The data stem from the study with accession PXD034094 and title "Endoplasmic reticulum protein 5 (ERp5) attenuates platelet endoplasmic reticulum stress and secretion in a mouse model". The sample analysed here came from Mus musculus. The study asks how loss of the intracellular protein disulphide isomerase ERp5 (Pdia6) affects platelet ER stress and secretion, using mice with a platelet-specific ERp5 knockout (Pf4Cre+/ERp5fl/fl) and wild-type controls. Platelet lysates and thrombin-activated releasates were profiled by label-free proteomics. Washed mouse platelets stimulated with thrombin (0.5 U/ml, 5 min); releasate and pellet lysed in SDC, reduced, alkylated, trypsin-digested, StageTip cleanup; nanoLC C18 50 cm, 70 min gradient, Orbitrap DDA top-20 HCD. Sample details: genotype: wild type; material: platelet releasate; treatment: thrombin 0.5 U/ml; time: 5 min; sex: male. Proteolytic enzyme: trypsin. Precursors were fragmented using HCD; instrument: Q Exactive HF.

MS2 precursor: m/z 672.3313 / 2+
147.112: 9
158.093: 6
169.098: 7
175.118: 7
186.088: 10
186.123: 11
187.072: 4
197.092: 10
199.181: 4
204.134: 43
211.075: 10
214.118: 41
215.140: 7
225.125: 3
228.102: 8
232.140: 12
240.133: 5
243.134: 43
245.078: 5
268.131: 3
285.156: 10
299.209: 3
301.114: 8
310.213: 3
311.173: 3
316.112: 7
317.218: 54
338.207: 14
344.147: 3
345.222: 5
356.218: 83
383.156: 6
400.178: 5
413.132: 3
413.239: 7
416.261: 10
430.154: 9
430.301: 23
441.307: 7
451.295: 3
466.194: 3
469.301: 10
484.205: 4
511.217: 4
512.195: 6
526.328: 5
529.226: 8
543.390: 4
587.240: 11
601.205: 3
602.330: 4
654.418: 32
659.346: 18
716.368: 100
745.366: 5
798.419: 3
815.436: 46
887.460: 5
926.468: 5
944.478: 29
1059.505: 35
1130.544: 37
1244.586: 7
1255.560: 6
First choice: VNADEVGGE[+57.0215]ALGR (fairly confident)
Modified residues: carbamidomethylation on E9
Chemical formula: C54H90N18O22
Matched intensity: 52%
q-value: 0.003
Order not shown by the fragments: none
Ions assigned:
158.093	y1-NH3
175.118	y1
186.088	int(NA)
186.123	a2
187.072	int(AD)
197.092	b2-NH3
214.118	b2
232.140	y2
245.078	int(DE)
268.131	b3-NH3
285.156	b3
301.114	int(NAD)
316.112	int(ADE)
344.147	int(DEV)
345.222	y3
383.156	b4-NH3
400.178	b4
416.261	y4
430.154	int(NADE)
511.217	b5-H2O
512.195	b5-NH3
529.226	b5
602.330	y5
659.346	y6
716.368	y7
815.436	y8
926.468	y9-H2O
944.478	y9
1059.505	y10
1130.544	y11
1244.586	y12